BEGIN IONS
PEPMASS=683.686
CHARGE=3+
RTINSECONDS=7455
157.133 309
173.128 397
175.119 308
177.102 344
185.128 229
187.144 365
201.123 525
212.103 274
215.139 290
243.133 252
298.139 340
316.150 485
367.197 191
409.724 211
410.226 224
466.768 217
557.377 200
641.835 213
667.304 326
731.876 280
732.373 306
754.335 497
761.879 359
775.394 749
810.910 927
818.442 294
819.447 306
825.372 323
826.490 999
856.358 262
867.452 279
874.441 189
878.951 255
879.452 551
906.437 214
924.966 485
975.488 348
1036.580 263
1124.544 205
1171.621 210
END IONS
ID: VTDIASYQC[Carbamidomethyl]K[Carbamidomethyl]PGDVVAIR, probability 75%
Neutral mass: 2048.036 Da
Annotation: IA-CO internal 157.133, a2+ 173.128, y1+ 175.119, IA internal 185.128, b2+ 201.123, b3-H2O+ 298.139, b3+ 316.150, y5+ 557.377, y11-NH3++ 641.835, y12++ 731.876, y12++ isotope 732.373, y13++ 775.394, y14++ 810.910, y15++ 867.452, y16++ 924.966, y17++ 975.488, y10+ 1171.621

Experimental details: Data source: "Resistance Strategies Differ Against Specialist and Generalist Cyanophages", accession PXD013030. Protease used: trypsin. Peptides were fragmented with HCD and the spectra were recorded on Q Exactive.